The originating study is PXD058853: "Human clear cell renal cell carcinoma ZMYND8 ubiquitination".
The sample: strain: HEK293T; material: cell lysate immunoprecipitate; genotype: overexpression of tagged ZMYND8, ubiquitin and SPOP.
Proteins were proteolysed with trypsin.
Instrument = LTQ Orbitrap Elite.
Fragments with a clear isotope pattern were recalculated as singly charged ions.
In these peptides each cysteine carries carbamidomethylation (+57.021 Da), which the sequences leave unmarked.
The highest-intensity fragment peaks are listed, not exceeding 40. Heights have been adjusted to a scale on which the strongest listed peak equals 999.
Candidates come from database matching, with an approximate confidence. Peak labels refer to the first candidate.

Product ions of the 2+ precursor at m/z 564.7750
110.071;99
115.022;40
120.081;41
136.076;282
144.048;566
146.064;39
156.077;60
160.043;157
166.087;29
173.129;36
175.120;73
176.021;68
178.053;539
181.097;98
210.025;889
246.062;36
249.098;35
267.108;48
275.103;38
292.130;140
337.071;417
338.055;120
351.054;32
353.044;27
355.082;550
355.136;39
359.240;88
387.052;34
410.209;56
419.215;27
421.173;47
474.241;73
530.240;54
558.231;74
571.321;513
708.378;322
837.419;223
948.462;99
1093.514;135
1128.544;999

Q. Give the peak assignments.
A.
- p, 1128.544
- y5, 571.321
- y6, 708.378
- immonium Y, 136.076
- y7, 837.419
- b2, 292.130
- y8-NH3, 948.462
- immonium H, 110.071
- y3, 359.240
- b4, 558.231
- y1, 175.120
- y8-H2O^2, 474.241
- y7-H2O^2, 410.209
- a4, 530.240
- b3, 421.173
- b2-NH3, 275.103
- y7^2, 419.215

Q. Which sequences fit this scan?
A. YQEHPDLAR (0.99)

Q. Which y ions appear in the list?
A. y1, y3, y5, y6 and y7.

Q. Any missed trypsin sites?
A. Zero missed sites.